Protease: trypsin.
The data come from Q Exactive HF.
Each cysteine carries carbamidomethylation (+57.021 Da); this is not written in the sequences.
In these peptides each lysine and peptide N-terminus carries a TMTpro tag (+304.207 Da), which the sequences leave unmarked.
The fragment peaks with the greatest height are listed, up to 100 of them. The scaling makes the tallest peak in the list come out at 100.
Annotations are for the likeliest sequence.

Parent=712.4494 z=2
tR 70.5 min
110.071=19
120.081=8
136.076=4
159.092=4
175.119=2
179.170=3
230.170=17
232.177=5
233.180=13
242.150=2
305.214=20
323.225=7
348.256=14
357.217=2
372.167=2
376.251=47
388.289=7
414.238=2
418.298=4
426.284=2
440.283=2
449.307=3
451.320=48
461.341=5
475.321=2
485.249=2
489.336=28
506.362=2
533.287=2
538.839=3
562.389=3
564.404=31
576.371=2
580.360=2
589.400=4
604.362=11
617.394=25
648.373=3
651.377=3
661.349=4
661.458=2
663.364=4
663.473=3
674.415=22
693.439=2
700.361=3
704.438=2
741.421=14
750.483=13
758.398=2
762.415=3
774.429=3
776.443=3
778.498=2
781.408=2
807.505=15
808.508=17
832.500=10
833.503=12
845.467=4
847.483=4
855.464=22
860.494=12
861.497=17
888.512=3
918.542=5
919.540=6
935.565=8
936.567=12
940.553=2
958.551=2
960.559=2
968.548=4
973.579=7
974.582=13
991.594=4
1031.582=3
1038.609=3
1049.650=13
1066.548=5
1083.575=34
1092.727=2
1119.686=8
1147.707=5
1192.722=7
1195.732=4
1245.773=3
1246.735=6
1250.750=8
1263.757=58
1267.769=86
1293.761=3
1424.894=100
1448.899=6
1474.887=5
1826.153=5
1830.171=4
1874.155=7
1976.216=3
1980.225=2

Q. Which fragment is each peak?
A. 451.320 y1; 564.404 y2; 750.483 y3; 807.505 y4; 935.565 y5; 376.251 b1; 489.336 b2; 617.394 b3; 674.415 b4; 860.494 b5; 973.579 b6; 918.542 y5-NH3; 348.256 a1; 461.341 a2; 589.400 a3; 832.500 a5; 372.167 int QGW; 485.249 int IQGW; 159.092 W immonium; 305.214 tag ion; 919.540 y5-NH3 13C

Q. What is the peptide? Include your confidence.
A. AIQGWLK
P(correct): 0.99
Also possible: none in contention

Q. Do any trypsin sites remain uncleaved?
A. No missed cleavages.

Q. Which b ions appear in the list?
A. b1, b2, b3, b4, b5 and b6.

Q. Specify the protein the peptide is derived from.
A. Triokinase/FMN cyclase (Tkfc, Q4KLZ6), residues 414 to 420.

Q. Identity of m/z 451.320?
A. m/z 451.320 = y1; the last residue (K), charge 1+.